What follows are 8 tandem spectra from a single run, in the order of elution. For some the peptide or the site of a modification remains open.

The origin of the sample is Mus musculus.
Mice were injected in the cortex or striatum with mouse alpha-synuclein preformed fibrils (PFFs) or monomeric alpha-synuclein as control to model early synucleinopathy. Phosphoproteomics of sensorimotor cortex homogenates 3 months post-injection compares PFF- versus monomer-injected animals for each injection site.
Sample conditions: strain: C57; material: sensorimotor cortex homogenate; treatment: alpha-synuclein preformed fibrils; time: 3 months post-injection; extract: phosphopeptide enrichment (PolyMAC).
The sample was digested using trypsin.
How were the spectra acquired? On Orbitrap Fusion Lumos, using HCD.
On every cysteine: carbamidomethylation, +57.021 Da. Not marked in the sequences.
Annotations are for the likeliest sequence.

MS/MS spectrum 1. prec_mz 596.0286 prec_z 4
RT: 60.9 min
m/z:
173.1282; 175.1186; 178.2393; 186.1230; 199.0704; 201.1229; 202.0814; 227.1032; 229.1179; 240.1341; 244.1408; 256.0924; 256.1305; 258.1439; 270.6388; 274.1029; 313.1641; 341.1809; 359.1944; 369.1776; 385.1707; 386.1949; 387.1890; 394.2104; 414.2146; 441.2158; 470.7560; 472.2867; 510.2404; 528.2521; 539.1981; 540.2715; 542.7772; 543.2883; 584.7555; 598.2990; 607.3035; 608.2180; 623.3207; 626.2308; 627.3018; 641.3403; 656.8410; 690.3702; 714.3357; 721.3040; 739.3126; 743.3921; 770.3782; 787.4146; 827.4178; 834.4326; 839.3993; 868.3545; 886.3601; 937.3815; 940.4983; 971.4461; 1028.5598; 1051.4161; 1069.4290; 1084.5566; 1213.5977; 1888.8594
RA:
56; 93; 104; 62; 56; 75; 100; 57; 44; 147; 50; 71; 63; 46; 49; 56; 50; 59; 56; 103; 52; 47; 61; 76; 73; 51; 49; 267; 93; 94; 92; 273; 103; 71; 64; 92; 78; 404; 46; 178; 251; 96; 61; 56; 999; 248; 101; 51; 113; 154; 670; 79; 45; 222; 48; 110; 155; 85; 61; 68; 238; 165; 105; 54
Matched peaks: 175.1186 = y1+ +R; 540.2715 = y4+ +PHM; 270.6388 = y4++; 627.3018 = y5+ +S; 714.3357 = y6+ +S; 827.4178 = y7+ +I; 414.2146 = y7++; 940.4983 = y8+ +I; 470.7560 = y8++; 1084.5566 = y10+ +GS; 542.7772 = y10++; 1213.5977 = y11+ +E; 607.3035 = y11++; 656.8410 = y12++ +V; 244.1408 = b2+ +RS; 539.1981 = b5+ +S[Phospho]AG; 626.2308 = b6+ +S; 739.3126 = b7+ +L; 868.3545 = b8+ +E; 1069.4290 = b10+ +SN; 584.7555 = b11++ +V; 721.3040 = b14++ +EGS; 598.2990 = y11-H2O++; 313.1641 = b3-H3PO4+; 441.2158 = b5-H3PO4+; 528.2521 = b6-H3PO4+; 608.2180 = b6-H2O+; 641.3403 = b7-H3PO4+; 770.3782 = b8-H3PO4+; 937.3815 = b9-H2O+; 971.4461 = b10-H3PO4+; 1051.4161 = b10-H2O+; 173.1282 = internal SL-CO; 201.1229 = internal SL; 202.0814 = internal SN; 229.1179 = internal VE; 240.1341 = internal GSL-H2O; 256.0924 = internal EGS-H2O; 258.1439 = internal GSL; 274.1029 = internal EGS; 387.1890 = internal GSLE
Putative IDs: {"RSS[Phospho]AGSLESNVEGSIISSPHMR": "good", "RS[Phospho]SAGSLESNVEGSIISSPHMR": "speculative"}
The doubt is over which residue is modified.
PTMs: phosphorylation on S3; Chemical formula: C93H158N31O38PS; Calculated monoisotopic mass: 2380.0842 Da; Mass error: +0.4 ppm; Matched intensity: 78%; Cleavages seen: 14 of 21; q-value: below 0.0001; Protein match: IQ motif and Sec7 domain 1 (Iqsec1, E9PUA3); Residues the ladder does not order: R1-S2, S3-G5, S9-N10, G13-S14, P19-M21

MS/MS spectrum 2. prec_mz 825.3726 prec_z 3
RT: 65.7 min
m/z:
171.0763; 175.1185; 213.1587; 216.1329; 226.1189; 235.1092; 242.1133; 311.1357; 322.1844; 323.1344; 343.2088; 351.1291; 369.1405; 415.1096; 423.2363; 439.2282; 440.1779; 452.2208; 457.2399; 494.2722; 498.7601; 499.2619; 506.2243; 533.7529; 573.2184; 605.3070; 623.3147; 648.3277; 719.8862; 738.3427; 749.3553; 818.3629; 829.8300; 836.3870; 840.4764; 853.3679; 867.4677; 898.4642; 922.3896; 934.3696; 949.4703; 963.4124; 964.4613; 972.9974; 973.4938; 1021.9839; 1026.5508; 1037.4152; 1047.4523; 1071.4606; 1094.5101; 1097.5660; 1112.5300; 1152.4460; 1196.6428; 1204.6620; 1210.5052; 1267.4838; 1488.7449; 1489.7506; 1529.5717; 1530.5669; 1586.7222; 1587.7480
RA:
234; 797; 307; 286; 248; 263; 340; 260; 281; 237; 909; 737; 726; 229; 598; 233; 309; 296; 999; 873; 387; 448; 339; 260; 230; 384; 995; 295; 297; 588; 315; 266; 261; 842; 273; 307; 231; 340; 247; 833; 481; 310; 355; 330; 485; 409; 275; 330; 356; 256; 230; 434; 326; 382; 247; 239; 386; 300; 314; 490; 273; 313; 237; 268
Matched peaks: 175.1185 = y1+ +R; 343.2088 = y3+ +PA; 934.3696 = y8+; 1047.4523 = y9+ +I; 1210.5052 = y10+ +Y; 499.2619 = y5-H3PO4+; 749.3553 = y7-H3PO4+; 836.3870 = y8-H3PO4+; 949.4703 = y9-H3PO4+; 1112.5300 = y10-H3PO4+; 1586.7222 = y14-H3PO4+; 1021.9839 = y19-H3PO4++; 242.1133 = internal PGS; 457.2399 = internal PGSSK
Putative IDs: {"GLYPGSSKPS[Phospho]PIYISSYSS[Phospho]PAR": "tentative", "GLYPGSSKPS[Phospho]PIYISSYS[Phospho]SPAR": "speculative", "GLYPGSS[Phospho]KPSPIYISSYSS[Phospho]PAR": "speculative", "GLYPGS[Phospho]SKPSPIYISSYSS[Phospho]PAR": "speculative"}
The doubt is over which residue is modified.
Protein match: Plakophilin-4 (Pkp4, Q68FH0)

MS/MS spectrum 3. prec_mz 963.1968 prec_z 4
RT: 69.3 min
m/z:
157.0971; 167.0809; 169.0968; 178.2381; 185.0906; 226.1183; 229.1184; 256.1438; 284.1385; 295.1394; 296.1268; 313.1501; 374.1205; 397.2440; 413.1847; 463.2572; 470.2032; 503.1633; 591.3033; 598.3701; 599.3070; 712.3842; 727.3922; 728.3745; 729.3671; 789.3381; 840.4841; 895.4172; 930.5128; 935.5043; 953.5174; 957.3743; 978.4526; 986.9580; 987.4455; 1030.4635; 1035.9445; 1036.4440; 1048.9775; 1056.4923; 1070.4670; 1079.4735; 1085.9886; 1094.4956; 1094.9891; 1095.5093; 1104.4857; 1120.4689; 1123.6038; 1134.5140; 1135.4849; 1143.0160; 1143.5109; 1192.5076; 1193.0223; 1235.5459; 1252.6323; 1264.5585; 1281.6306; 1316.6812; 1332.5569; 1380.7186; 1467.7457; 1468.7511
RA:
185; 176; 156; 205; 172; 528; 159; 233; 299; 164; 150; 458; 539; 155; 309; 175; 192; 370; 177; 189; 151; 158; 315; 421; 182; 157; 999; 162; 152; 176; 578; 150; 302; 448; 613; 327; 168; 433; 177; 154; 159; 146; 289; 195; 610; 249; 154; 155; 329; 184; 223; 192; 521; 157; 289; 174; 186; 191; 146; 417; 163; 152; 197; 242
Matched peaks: 463.2572 = y4+; 591.3033 = y5+ +Q; 728.3745 = y6+ +H; 953.5174 = y8+ +PK; 1264.5585 = y11+ +SGS[Phospho]; 1035.9445 = y19++; 1079.4735 = y20++ +S; 1235.5459 = y23++ +SPQ; 157.0971 = b3++ +KPS; 727.3922 = b7+; 840.4841 = b8+ +L; 1123.6038 = b10+ +PW; 1252.6323 = b11+ +E; 1380.7186 = b13+ +GA; 1467.7457 = b14+ +S; 935.5043 = y8-H2O+; 1281.6306 = y12-H3PO4+; 789.3381 = y14-H2O++; 986.9580 = y19-H3PO4++; 1030.4635 = y20-H3PO4++; 1070.4670 = y20-H2O++; 1094.4956 = y21-H3PO4++; 1143.0160 = y22-H3PO4++; 295.1394 = internal SPQ-H2O; 313.1501 = internal SPQ; 397.2440 = internal PSLV; 413.1847 = internal PWE; 470.2032 = internal PWEG; 599.3070 = internal PSLVSD; 1468.7511 = b14+ isotope
Putative IDs: {"KPSLVSDLPWEGASPQSPSFSGSEDSGS[Phospho]PKHQNTTK": "fair", "KPSLVSDLPWEGASPQSPSFSGSEDS[Phospho]GSPKHQNTTK": "speculative"}
The doubt is over which residue is modified.
Protein match: Beta-2-syntrophin (Sntb2, Q61235)

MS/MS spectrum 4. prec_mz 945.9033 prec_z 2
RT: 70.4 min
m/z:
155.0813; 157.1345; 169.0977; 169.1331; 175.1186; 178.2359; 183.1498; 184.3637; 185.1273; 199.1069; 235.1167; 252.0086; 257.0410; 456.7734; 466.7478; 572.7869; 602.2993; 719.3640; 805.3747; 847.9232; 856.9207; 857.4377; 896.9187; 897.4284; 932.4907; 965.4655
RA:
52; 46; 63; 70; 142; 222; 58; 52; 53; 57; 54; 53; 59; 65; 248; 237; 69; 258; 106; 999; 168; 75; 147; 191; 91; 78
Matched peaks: 175.1186 = y1+ +R; 719.3640 = y6+; 932.4907 = y8+ +GR; 466.7478 = y8++; 572.7869 = y10++ +PD; 185.1273 = b2+ +LA; 157.1345 = a2+; 896.9187 = parent-H3PO4++; 897.4284 = parent-H3PO4++ isotope
Putative IDs: {"LALS[Phospho]DS[Phospho]PDGRPGGFWR": "good"}
PTMs: phosphorylation on S4 and phosphorylation on S6; Chemical formula: C77H117N23O29P2; Calculated monoisotopic mass: 1889.7863 Da; Mass error: +3.0 ppm; Matched intensity: 38%; Cleavages seen: 5 of 15; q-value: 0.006; Protein match: Voltage-gated potassium channel KCNC1 (Kcnc1, P15388); Residues the ladder does not order: L1-A2, L3-S6, P7-D8, G9-R10, P11-W15

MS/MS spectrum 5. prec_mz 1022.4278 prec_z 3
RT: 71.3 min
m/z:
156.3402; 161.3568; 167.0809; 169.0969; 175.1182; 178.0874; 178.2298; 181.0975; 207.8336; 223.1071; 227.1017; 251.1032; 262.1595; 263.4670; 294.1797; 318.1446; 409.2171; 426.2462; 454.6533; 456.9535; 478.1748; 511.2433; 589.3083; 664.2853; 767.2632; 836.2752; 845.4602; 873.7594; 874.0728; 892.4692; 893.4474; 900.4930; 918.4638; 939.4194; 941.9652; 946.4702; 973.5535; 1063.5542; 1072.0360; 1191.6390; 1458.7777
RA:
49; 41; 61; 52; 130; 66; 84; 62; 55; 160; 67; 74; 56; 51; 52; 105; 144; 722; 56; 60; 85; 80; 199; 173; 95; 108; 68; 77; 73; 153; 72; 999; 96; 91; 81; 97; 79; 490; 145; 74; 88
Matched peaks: 175.1182 = y1+ +R; 426.2462 = y4+ +PPG; 589.3083 = y5+ +Y; 900.4930 = y8+ +PTL; 1063.5542 = y9+ +Y; 1191.6390 = y10+ +K; 251.1032 = b2+ +YS; 409.2171 = y4-NH3+; 1458.7777 = y13-H3PO4+; 892.4692 = y16-H3PO4++; 223.1071 = a2+; 318.1446 = internal PGY; 478.1748 = internal PGYC
Putative IDs: {"YSPGYCSSDS[Phospho]PLDS[Phospho]PTKYPTLYPPGR": "tentative", "YSPGYCS[Phospho]SDSPLDS[Phospho]PTKYPTLYPPGR": "speculative", "YSPGYCSS[Phospho]DSPLDS[Phospho]PTKYPTLYPPGR": "speculative", "YS[Phospho]PGYCSSDSPLDS[Phospho]PTKYPTLYPPGR": "speculative"}
The doubt is over which residue is modified.

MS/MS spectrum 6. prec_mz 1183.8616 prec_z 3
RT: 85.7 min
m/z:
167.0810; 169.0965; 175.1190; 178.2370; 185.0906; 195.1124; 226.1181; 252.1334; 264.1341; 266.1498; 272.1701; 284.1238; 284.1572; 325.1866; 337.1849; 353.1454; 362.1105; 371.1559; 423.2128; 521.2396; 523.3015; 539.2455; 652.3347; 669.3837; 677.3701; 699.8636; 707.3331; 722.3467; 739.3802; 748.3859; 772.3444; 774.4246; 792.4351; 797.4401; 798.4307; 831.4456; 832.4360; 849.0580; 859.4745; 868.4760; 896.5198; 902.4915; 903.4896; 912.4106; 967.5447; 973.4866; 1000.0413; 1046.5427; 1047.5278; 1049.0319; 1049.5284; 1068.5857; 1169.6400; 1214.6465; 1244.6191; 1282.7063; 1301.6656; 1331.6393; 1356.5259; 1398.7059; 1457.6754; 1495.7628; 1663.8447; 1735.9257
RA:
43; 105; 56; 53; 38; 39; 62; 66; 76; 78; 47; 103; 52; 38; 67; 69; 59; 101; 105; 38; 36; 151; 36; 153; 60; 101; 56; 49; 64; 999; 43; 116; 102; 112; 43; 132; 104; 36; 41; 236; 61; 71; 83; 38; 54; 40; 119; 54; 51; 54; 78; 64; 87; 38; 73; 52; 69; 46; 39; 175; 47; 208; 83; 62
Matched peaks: 175.1190 = y1+ +R; 669.3837 = y5+; 797.4401 = y6+ +Q; 896.5198 = y7+ +V; 967.5447 = y8+ +A; 1068.5857 = y9+ +T; 1169.6400 = y10+ +T; 1282.7063 = y11+ +L; 1735.9257 = y16+; 868.4760 = y16++; 1049.0319 = y19++ +PPS[Phospho]; 859.4745 = y16-H2O++; 1000.0413 = y19-H3PO4++; 284.1238 = internal GPE; 325.1866 = internal VQP; 362.1105 = internal PPS[Phospho]; 371.1559 = internal SGPE; 1049.5284 = y19++ isotope
Putative IDs: {"LS[Phospho]EEGQEDSGPEDPPS[Phospho]PPTGTLTTAVQPFHLR": "tentative", "LSEEGQEDS[Phospho]GPEDPPS[Phospho]PPTGTLTTAVQPFHLR": "speculative"}
The doubt is over which residue is modified.
Protein match: U5 small nuclear ribonucleoprotein TSSC4 (Tssc4, Q9JHE7)

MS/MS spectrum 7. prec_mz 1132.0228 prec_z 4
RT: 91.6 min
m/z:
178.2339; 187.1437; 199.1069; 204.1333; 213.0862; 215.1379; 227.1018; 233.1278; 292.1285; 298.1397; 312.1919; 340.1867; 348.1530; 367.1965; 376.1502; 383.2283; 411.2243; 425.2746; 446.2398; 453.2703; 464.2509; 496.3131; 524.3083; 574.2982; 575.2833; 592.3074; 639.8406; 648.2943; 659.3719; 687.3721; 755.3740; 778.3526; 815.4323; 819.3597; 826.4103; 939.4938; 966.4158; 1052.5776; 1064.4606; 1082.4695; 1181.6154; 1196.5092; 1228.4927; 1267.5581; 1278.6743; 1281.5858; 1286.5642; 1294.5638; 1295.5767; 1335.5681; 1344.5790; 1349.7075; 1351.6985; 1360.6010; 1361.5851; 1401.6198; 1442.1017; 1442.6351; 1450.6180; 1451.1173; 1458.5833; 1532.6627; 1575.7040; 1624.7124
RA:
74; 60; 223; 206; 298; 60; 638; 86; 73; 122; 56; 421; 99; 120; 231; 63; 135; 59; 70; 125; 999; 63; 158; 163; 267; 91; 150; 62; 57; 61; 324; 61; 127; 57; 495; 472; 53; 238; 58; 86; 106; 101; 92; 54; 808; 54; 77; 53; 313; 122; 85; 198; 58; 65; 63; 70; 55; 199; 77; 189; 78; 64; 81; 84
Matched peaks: 204.1333 = y2+ +GK; 367.1965 = y3+ +Y; 464.2509 = y4+ +P; 592.3074 = y5+ +Q; 755.3740 = y6+ +Y; 826.4103 = y7+ +A; 939.4938 = y8+ +I; 1052.5776 = y9+ +I; 1181.6154 = y10+ +E; 1278.6743 = y11+ +P; 639.8406 = y11++; 1349.7075 = y12+ +A; 215.1379 = b2+ +IT; 1082.4695 = b9+; 1196.5092 = b10+ +N; 1295.5767 = b11+ +V; 648.2943 = b11++; 1442.6351 = b12+ +F; 1344.5790 = b23++; 1450.6180 = b25++ +PD; 446.2398 = y4-H2O+; 575.2833 = y5-NH3+; 1064.4606 = b9-H2O+; 1335.5681 = b23-H2O++; 1401.6198 = b25-H3PO4++; 1442.1017 = b25-NH3++; 187.1437 = a2+; 199.1069 = internal PE-CO; 213.0862 = internal PD; 227.1018 = internal PE; 292.1285 = internal YQ; 298.1397 = internal APE; 340.1867 = internal PEI; 376.1502 = internal PDY; 411.2243 = internal IAPE; 453.2703 = internal PEII; 524.3083 = internal PEIIA; 687.3721 = internal PEIIAY; 1451.1173 = b25++ isotope
Putative IDs: {"ITDFGMCKENVFPGSTTRTFCGT[Phospho]PDYIAPEIIAYQPYGK": "speculative", "ITDFGMCKENVFPGS[Phospho]TTRTFCGTPDYIAPEIIAYQPYGK": "speculative", "ITDFGMCKENVFPGSTTRT[Phospho]FCGTPDYIAPEIIAYQPYGK": "speculative", "ITDFGMCKENVFPGST[Phospho]TRTFCGTPDYIAPEIIAYQPYGK": "speculative"}
The doubt is over which residue is modified.

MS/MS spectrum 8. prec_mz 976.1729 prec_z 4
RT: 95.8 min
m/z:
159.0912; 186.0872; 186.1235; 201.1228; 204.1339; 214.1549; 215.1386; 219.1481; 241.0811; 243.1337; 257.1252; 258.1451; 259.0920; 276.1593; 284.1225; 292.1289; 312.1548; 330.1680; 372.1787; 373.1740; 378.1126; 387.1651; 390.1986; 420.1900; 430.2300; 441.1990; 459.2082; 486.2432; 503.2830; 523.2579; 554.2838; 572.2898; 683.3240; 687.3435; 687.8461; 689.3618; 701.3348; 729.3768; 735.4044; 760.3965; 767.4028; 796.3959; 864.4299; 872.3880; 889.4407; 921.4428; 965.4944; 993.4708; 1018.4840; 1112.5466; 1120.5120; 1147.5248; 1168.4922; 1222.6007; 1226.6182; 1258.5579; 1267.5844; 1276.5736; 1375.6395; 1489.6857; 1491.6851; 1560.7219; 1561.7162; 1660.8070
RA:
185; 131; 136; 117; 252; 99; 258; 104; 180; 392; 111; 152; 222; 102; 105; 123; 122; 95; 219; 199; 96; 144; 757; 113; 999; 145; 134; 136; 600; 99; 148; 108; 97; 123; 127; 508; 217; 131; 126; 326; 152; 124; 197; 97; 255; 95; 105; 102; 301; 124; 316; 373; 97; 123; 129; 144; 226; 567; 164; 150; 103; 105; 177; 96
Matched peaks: 204.1339 = y2+ +GK; 430.2300 = y4+ +PE; 729.3768 = y7+ +EGI; 523.2579 = b5+; 735.4044 = b7+ +VL; 965.4944 = b9+ +ET; 1226.6182 = b11+ +FN; 687.3435 = b12++ +F; 186.1235 = y2-H2O+; 687.8461 = b12++ isotope
Putative IDs: {"RPPGDVLETFNFLENADDS[Phospho]DEEENDMIEGIPEGK": "tentative"}